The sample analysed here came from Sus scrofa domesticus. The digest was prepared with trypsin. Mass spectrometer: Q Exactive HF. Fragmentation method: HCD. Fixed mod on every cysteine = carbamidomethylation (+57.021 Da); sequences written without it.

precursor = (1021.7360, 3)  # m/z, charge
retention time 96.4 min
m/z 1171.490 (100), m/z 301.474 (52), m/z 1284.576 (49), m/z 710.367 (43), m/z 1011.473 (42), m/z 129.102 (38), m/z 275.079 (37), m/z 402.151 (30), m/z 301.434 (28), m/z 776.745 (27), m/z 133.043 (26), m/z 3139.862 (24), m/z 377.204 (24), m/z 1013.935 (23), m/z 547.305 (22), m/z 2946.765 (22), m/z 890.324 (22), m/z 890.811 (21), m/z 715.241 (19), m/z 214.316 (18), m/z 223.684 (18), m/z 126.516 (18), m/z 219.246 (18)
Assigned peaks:
377.204: y3
547.305: y5
710.367: y6
1011.473: y9
1171.490: y10
1284.576: y11
776.745: b14^2
890.324: b16^2
129.102: y1-H2O
715.241: b7-H2O
275.079: int NC
133.043: immonium C(cam)
Ranking: {"DKDDDGSEDDDANCNLICGDEYGLETK": "90%"}
Mods: only the fixed ones; Bonds covered: 7 of 26; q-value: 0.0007; Precursor neutral mass: 3062.186 Da; Order taken from the database: D1-C14, N15-L16, G19-E21, G23-L24, E25-K27